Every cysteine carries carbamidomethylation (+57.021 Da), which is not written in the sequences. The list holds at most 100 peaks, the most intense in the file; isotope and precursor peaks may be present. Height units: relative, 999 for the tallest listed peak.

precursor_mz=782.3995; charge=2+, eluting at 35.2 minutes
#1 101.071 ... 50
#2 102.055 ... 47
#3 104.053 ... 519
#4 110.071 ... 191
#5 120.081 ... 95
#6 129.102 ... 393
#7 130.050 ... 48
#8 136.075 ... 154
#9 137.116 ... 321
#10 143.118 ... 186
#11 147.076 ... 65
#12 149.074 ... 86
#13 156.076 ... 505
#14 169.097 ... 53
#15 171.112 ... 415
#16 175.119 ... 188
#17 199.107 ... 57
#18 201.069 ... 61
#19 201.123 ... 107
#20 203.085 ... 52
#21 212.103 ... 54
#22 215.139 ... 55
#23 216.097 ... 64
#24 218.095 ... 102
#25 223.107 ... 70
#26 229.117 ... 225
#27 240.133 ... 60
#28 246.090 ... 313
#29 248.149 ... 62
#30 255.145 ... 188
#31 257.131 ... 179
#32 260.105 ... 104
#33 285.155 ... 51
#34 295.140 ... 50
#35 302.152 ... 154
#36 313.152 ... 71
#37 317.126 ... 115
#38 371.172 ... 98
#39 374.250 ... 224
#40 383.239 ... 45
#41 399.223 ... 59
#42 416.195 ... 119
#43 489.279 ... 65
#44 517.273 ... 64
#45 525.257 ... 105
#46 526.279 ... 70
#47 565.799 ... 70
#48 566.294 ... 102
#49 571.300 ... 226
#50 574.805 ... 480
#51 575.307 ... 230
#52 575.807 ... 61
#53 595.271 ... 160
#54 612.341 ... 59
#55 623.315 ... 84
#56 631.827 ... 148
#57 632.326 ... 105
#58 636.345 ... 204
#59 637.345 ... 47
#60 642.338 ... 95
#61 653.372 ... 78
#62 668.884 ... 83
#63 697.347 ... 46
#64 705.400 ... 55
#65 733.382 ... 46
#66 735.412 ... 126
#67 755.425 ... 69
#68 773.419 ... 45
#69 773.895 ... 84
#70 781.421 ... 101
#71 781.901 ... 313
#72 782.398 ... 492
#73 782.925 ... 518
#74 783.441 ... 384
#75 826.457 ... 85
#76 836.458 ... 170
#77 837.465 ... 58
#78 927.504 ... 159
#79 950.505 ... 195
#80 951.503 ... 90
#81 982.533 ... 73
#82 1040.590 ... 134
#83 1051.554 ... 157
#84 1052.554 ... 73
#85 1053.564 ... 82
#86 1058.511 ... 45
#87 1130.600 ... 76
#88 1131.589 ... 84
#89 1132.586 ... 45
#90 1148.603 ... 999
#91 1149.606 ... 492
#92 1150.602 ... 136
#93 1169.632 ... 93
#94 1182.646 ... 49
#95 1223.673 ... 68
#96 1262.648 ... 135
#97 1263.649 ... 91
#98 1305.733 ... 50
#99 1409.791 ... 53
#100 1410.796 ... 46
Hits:
  VAMNPTNTVFDAKR - secure
Modified residues: none; Molecular formula: C67H110N20O21S; Monoisotopic mass: 1562.7875 Da; Share of listed intensity explained: 55%; Bonds covered: 11 of 13; Species: Homo sapiens; Measured neutral mass: 1562.784 Da
Assignments:
104.053 → immonium M
120.081 → immonium F
143.118 → a2
171.112 → b2
175.119 → y1
199.107 → internal PT
201.123 → internal TV
203.085 → internal AM
212.103 → internal NP
216.097 → internal TN
218.095 → internal MN-CO
246.090 → internal MN
295.140 → internal NPT-H2O
302.152 → b3
313.152 → internal NPT
317.126 → internal AMN
374.250 → y3
416.195 → b4
489.279 → y4
517.273 → y9-H2O²⁺
526.279 → y9²⁺
565.799 → y10-H2O²⁺
566.294 → y10-NH3²⁺
574.805 → y10²⁺
575.307 → y10²⁺ M+1
575.807 → y10²⁺ M+2
623.315 → y11-NH3²⁺
631.827 → y11²⁺
632.326 → y11²⁺ M+1
636.345 → y5
637.345 → y5 M+1
697.347 → y12²⁺
735.412 → y6
782.398 → p²⁺
836.458 → y7
837.465 → y7 M+1
950.505 → y8
951.503 → y8 M+1
1051.554 → y9
1052.554 → y9 M+1
1053.564 → y9 M+2
1130.600 → y10-H2O
1148.603 → y10
1149.606 → y10 M+1
1150.602 → y10 M+2
1262.648 → y11
1263.649 → y11 M+1

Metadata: Sample origin: Homo sapiens. Conditions of this sample: material: cell lysate; method: SILAC, Q Exactive; silac pair: MCF-10A vs MCF-7. Precursor fragmentation: HCD.